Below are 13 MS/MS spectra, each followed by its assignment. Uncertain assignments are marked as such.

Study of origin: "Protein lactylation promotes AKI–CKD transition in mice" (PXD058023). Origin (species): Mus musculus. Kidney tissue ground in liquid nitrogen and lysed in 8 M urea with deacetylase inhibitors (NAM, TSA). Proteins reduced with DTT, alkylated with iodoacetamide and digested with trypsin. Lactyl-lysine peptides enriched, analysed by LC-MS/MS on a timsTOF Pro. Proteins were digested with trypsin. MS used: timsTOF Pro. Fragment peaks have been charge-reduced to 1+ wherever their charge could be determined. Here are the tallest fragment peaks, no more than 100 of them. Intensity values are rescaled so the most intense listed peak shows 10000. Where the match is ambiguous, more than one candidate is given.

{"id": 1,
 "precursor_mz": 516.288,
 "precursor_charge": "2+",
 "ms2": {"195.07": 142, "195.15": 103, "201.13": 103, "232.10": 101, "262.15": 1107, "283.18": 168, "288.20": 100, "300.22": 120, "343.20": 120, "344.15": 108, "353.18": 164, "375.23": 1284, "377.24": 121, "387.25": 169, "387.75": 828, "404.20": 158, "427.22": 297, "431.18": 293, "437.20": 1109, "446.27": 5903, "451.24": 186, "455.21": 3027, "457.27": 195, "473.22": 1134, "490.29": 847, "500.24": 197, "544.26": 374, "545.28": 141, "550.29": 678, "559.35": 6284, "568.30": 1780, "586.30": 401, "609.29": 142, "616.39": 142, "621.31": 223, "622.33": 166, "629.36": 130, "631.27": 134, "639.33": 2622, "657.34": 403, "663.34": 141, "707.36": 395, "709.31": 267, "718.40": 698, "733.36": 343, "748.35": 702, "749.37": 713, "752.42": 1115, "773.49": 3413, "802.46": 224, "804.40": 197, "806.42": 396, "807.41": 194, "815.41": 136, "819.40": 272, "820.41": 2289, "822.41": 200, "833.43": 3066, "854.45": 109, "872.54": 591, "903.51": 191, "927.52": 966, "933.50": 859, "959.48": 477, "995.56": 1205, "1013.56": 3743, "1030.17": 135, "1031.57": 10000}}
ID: EEK(+86.04)LAISR
Est. probability: 90%
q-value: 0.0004
Protein match: Protein kinase C and casein kinase substrate in neurons protein 2 (Pacsin2, Q9WVE8)
Measured neutral mass: 1030.561 Da
Interpreted peaks:
y2 +SR 262.15
y3 +I 375.23
y4 +A 446.27
y5 +L 559.35
y6 +K(+86.04) 773.49
b3 +EEK(+86.04) 473.22
b4 +L 586.30
b5 +A 657.34
b3-H2O 455.21
b4-H2O 568.30
b5-H2O 639.33
b6-H2O 752.42
precursor 1031.57
int. EK(+86.04)L 457.27

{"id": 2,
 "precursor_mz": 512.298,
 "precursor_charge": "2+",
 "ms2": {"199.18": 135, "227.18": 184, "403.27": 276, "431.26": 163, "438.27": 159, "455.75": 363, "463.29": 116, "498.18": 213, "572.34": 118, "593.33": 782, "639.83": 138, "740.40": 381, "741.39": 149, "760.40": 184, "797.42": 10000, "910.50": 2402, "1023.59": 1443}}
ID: ILGFMK(+86.04)TK
Est. probability: 80%
Not ruled out: ILGFMKTK(+86.04) [5%]
Protein match: Leucine-rich PPR motif-containing protein, mitochondrial (Lrpprc, Q6PB66)
Measured neutral mass: 1022.581 Da
Interpreted peaks under the best match:
y4 593.33
y5 +F 740.40
y6 +G 797.42
y7 +L 910.50
y7 2+ 455.75
b2 +IL 227.18
b4 +GF 431.26
a2 199.18
a4 403.27
precursor 1023.59

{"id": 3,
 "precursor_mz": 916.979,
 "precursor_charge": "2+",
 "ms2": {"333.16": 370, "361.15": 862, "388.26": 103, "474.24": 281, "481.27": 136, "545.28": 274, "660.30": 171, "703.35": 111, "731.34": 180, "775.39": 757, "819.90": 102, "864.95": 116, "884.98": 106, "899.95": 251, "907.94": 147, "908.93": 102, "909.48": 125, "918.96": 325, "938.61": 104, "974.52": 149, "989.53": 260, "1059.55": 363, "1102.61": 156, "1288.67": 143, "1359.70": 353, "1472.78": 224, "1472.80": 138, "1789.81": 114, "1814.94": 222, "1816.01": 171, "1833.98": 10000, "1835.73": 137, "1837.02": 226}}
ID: M(+15.99)NVLADALK(+86.04)SINNAEK
Est. probability: 40%
Not ruled out: anything else [60%]
Measured neutral mass: 1831.943 Da
Interpreted peaks:
y7 775.39
y8 +K(+86.04) 989.53
y9 +L 1102.61
y11 +DA 1288.67
y12 +A 1359.70
y13 +L 1472.80
b3 +M(+15.99)NV 361.15
b4 +L 474.24
b5 +A 545.28
b6 +D 660.30
b7 +A 731.34
a3 333.16
precursor-CH4SO 2+ 884.98

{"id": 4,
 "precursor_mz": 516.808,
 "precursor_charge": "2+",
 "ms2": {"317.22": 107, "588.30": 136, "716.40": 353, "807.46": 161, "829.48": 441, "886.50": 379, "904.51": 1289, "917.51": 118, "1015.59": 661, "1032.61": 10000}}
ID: KPK(+86.04)FELGK
Est. probability: 85%
Not ruled out: anything else [15%]
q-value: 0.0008
Measured neutral mass: 1031.601 Da
Interpreted peaks:
y3 +LGK 317.22
y6 +K(+86.04)FE 807.46
y7 +P 904.51
b5 716.40
b6 +L 829.48
b7 +G 886.50
precursor 1032.61
int. PK(+86.04)FE 588.30

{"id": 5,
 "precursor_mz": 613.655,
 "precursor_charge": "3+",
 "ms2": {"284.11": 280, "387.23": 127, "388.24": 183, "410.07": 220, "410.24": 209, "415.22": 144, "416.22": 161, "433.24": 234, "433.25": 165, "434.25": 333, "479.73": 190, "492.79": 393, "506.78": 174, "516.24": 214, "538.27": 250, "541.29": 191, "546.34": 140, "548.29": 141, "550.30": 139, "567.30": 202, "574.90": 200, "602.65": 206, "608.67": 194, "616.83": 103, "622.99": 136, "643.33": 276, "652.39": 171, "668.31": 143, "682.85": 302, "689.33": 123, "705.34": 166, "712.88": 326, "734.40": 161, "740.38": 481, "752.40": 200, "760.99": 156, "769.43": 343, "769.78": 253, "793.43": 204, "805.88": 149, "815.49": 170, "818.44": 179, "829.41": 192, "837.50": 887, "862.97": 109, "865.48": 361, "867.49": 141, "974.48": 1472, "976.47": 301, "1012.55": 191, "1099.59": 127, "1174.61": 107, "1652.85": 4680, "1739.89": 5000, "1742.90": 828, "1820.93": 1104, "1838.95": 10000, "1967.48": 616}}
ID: VSDILHSLFSTYK(+72.02)EK
Est. probability: 70%
Not ruled out: VSDILHSLFSTYKEK(+72.02) [15%]; anything else [15%]
Protein match: Ran-binding protein 6 (Ranbp6, Q8BIV3)
Measured neutral mass: 1837.943 Da
Interpreted peaks under the best match:
y5 740.38
y7 +FS 974.48
y9 +SL 1174.61
y11 2+ +LH 712.88
y12 2+ +I 769.43
y13 +D 1652.85
y14 +S 1739.89
b4 415.22
b7 +LHS 752.40
b8 +L 865.48
b8 2+ 433.24
b9 +F 1012.55
b9 2+ 506.78
b10 +S 1099.59
b10 2+ 550.30
b7-H2O 734.40
b10-H2O 2+ 541.29
precursor 1838.95

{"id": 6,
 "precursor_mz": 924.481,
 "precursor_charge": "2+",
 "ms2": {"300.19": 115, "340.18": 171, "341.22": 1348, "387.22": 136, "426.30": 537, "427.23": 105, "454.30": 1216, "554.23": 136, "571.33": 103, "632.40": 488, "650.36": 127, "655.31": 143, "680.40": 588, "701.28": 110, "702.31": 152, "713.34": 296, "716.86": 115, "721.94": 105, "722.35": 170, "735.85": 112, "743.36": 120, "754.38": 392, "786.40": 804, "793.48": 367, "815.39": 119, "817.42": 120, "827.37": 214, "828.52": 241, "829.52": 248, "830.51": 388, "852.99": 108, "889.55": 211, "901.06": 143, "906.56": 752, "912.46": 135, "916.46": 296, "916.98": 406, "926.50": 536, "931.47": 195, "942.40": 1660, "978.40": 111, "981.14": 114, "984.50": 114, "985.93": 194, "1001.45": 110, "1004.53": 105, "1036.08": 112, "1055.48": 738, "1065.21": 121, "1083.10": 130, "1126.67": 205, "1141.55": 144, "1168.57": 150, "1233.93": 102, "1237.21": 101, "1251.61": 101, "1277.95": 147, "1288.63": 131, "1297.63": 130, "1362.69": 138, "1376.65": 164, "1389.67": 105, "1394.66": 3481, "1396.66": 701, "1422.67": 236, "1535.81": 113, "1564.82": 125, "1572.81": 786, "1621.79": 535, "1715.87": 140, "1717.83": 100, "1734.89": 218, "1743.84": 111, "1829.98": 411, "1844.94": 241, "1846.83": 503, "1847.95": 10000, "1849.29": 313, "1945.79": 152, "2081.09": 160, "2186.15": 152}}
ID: ILNLPELIDDC(+57.02)K(+86.04)YR
Est. probability: 90%
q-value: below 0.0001
Protein match: Succinyl-CoA:glutarate CoA-transferase (Sugct, Q7TNE1)
Measured neutral mass: 1846.947 Da
Interpreted peaks:
y5 827.37
y6 +D 942.40
y7 +I 1055.48
y8 +L 1168.57
y9 +E 1297.63
y10 +P 1394.66
y11 2+ +L 754.38
y12 +N 1621.79
y13 +L 1734.89
b3 +ILN 341.22
b4 +L 454.30
b6 +PE 680.40
b7 +L 793.48
b8 +I 906.56
y10-H2O 1376.65
y13-NH3 1717.83
b8-NH3 889.55
precursor 1847.95
int. LPE 340.18

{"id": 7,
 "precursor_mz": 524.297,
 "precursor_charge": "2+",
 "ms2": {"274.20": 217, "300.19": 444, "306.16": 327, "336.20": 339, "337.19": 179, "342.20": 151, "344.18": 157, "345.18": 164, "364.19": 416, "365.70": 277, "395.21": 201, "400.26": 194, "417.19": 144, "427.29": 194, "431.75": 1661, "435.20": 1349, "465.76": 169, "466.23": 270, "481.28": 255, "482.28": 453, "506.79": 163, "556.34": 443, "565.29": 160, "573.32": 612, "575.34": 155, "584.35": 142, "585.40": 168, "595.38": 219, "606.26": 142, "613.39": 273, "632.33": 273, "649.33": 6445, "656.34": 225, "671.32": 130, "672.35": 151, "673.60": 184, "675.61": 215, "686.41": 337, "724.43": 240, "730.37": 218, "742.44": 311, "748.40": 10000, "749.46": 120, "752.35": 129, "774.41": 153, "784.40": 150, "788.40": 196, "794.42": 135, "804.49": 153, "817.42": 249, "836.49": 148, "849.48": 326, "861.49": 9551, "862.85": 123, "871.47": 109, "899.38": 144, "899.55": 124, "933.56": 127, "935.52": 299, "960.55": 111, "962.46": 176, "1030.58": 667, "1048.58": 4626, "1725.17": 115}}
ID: SVLVK(+86.04)EMR
Est. probability: 90%
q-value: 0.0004
Protein match: Chitinase-like protein 3 (Chil3, O35744)
Measured neutral mass: 1046.579 Da
Interpreted peaks:
y2 +MR 306.16
y3 +E 435.20
y4 +K(+86.04) 649.33
y5 +V 748.40
y6 +L 861.49
y7 +V 960.55
b3 +SVL 300.19
b5 +VK(+86.04) 613.39
b6 +E 742.44
y3-H2O 417.19
y5-H2O 2+ 365.70
b5-H2O 595.38
b6-H2O 724.43
a5 585.40
int. K(+86.04)E 344.18
int. LVK(+86.04) 427.29
int. LVK(+86.04)E 556.34

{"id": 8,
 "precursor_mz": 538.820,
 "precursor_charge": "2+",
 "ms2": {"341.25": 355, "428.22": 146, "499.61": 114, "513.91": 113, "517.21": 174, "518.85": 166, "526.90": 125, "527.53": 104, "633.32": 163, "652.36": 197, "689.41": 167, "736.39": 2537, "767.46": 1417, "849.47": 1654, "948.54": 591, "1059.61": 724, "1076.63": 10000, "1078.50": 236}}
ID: KVIPK(+86.04)DYK
Est. probability: 85%
Not ruled out: anything else [15%]
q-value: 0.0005
Measured neutral mass: 1075.625 Da
Interpreted peaks:
y5 736.39
y6 +I 849.47
y7 +V 948.54
b3 +KVI 341.25
b6 +PK(+86.04)D 767.46
precursor 1076.63

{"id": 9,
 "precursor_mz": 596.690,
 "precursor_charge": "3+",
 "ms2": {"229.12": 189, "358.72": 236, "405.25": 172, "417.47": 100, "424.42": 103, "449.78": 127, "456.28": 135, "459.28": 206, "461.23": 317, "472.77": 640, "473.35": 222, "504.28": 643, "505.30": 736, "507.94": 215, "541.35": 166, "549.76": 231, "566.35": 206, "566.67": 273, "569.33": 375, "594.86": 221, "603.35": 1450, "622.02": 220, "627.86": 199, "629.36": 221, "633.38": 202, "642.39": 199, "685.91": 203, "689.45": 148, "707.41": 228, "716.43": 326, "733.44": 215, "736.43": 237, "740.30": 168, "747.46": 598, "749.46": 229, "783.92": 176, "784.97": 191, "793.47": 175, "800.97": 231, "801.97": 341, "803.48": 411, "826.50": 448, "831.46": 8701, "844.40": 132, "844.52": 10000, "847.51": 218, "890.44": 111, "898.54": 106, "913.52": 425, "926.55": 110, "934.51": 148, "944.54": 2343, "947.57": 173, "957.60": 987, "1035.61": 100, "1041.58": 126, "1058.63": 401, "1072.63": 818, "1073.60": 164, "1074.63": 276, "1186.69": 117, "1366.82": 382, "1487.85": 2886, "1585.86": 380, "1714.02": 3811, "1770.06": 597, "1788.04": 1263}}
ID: unassigned
Measured neutral mass: 1787.048 Da

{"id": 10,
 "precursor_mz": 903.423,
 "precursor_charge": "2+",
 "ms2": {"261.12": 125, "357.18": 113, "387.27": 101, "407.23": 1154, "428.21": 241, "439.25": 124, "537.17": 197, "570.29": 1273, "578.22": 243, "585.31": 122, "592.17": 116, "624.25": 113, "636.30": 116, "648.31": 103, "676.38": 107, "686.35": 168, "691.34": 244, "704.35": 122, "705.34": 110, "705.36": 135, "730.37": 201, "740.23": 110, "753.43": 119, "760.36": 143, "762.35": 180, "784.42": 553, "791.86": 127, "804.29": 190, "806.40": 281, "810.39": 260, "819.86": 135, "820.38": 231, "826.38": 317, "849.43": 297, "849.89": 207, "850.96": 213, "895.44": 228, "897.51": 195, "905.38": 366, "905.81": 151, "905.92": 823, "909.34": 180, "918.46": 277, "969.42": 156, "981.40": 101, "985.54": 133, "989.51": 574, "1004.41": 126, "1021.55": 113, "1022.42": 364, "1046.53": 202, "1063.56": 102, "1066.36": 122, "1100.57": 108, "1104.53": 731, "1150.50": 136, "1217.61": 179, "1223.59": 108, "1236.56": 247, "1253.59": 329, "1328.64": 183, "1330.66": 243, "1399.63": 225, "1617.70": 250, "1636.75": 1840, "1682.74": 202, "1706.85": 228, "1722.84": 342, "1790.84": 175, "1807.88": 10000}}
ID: GIFC(+57.02)NDDSIK(+86.04)YPYK
Est. probability: 40%
Not ruled out: anything else [60%]
Measured neutral mass: 1804.831 Da
Interpreted peaks:
y3 +PYK 407.23
y4 +Y 570.29
y5 +K(+86.04) 784.42
y6 +I 897.51
y10 1328.64
b8 909.34
b9 +I 1022.42
b10 +K(+86.04) 1236.56
b11 +Y 1399.63
y12-H2O 1617.70
b7-H2O 804.29
b9-H2O 1004.41

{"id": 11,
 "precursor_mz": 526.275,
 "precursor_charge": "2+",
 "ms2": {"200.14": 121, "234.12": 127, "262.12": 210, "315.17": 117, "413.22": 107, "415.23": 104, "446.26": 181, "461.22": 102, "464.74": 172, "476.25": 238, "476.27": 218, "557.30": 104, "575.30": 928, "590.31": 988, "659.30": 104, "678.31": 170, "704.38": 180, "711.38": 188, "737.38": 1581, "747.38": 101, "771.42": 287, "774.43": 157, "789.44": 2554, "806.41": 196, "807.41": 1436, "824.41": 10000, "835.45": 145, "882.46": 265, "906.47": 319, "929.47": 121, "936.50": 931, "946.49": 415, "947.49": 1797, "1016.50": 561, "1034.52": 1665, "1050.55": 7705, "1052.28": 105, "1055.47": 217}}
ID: NFK(+86.04)EAVEK via the M+1 peak
Est. probability: 90%
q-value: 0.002
Protein match: Peroxisomal acyl-coenzyme A oxidase 2 (Acox2, Q9QXD1)
Measured neutral mass: 1050.535 Da (M+1 peak)
Interpreted peaks:
y4 446.26
y5 +E 575.30
y6 +K(+86.04) 789.44
y7 +F 936.50
b2 +NF 262.12
b3 +K(+86.04) 476.25
y6-H2O 771.42
b5-NH3 659.30
a2 234.12
precursor 1050.55

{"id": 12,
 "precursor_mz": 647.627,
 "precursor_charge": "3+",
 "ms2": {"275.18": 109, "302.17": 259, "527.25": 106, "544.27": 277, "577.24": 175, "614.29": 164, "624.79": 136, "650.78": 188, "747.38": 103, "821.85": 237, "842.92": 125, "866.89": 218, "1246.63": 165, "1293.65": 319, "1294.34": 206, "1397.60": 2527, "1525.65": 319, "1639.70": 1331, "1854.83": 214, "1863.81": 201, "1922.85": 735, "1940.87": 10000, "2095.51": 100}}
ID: SK(+86.04)NQPFC(+57.02)DGSHFFQR
Est. probability: 40%
Not ruled out: anything else [60%]
Measured neutral mass: 1939.859 Da
Interpreted peaks:
y9 2+ 577.24
y10 2+ +F 650.78
y11 +P 1397.60
y12 +Q 1525.65
y13 +N 1639.70
b2 +SK(+86.04) 302.17
b4 +NQ 544.27
b4-NH3 527.25
precursor 1940.87

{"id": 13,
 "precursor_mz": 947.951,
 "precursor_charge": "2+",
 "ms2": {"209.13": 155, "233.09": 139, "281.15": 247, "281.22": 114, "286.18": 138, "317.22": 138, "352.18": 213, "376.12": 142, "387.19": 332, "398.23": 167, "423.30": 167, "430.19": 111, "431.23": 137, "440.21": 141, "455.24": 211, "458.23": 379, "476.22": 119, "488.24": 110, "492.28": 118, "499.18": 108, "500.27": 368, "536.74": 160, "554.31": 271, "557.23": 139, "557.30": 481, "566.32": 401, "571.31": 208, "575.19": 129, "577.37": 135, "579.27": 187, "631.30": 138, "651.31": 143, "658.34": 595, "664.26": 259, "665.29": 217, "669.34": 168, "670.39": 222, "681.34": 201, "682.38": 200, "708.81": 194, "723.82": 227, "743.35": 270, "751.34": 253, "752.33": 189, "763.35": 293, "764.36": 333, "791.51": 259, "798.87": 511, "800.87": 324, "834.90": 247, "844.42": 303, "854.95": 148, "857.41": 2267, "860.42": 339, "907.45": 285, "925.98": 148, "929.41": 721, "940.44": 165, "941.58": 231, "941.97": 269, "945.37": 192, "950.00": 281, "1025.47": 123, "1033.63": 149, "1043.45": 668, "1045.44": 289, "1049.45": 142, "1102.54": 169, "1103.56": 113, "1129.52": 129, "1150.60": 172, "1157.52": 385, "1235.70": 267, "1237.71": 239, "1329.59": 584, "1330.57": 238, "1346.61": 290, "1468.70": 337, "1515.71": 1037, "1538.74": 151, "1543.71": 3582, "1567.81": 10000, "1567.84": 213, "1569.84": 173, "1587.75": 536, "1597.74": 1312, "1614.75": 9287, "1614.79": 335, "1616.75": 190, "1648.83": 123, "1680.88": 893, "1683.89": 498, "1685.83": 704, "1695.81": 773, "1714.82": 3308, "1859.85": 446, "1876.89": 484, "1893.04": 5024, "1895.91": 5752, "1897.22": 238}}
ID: VVHAFDMEDLGDK(+86.04)AVY
Est. probability: 90%
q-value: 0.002
Protein match: CDGSH iron-sulfur domain-containing protein 1 (Cisd1, Q91WS0)
Measured neutral mass: 1893.887 Da
Interpreted peaks:
y2 +VY 281.15
y3 +A 352.18
y4 +K(+86.04) 566.32
y5 +D 681.34
b5 554.31
b6 +D 669.34
b8 +ME 929.41
b10 +DL 1157.52
b10 2+ 579.27
b12 +GD 1329.59
b12 2+ 665.29
b13 +K(+86.04) 1543.71
b14 +A 1614.75
b15 2+ +V 857.41
b6-H2O 651.31
b13-H2O 2+ 763.35
b14-NH3 1597.74
b14-H2O 2+ 798.87
b15-H2O 1695.81
a13 1515.71
int. DME 376.12
int. GDK(+86.04) 387.19
int. VHAF 455.24
int. GDK(+86.04)A 458.23
int. LGDK(+86.04) 500.27